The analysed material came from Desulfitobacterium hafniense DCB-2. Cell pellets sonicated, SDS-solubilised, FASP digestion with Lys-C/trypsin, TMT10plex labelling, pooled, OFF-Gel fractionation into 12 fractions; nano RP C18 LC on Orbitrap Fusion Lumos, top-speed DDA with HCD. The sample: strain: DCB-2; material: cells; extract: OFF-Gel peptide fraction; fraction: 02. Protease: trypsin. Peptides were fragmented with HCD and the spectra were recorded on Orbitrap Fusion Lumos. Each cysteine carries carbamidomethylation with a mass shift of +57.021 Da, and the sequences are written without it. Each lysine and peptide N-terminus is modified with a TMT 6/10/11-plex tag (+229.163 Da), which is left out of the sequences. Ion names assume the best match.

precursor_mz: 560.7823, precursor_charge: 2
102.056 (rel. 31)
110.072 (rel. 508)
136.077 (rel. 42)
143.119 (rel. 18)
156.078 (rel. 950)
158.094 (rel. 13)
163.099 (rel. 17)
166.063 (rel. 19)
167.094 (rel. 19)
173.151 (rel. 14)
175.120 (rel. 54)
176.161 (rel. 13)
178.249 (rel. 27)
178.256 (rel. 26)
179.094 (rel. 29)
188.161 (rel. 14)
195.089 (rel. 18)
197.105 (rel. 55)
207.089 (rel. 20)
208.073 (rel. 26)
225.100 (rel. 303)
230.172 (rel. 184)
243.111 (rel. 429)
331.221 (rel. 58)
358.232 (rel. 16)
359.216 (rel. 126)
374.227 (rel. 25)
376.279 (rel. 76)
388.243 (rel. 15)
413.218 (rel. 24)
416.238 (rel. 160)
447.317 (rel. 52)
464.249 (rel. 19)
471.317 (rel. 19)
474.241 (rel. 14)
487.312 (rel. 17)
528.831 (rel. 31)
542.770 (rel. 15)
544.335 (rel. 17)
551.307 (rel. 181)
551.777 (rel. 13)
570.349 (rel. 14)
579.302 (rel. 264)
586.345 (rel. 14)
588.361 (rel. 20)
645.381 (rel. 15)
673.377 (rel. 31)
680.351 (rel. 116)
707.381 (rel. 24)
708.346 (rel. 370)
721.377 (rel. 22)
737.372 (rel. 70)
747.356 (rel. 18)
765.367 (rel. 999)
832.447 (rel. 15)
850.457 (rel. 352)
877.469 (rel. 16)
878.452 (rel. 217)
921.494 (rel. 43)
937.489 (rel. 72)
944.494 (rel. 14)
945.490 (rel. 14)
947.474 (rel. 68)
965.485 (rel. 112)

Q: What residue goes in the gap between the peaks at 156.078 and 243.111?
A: The distance between the peaks is 87.033, which fits the residue mass of serine (S), 87.032.

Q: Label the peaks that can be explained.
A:
156.078 y(1) +H
243.111 y(2) +S
413.218 y(4) +GI
359.216 b(1) +E
416.238 b(2) +G
579.302 b(3) +Y
708.346 b(4) +E
765.367 b(5) +G
878.452 b(6) +I
965.485 b(7) +S
225.100 y(2)-H2O
747.356 b(5)-H2O
947.474 b(7)-H2O
331.221 a(1)
388.243 a(2)
551.307 a(3)
680.351 a(4)
737.372 a(5)
850.457 a(6)
937.489 a(7)
551.777 precursor-H2O++
102.056 E immonium
110.072 H immonium
136.077 Y immonium
230.172 whole tag

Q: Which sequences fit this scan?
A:
#1 EGYEGISH - firm, 99%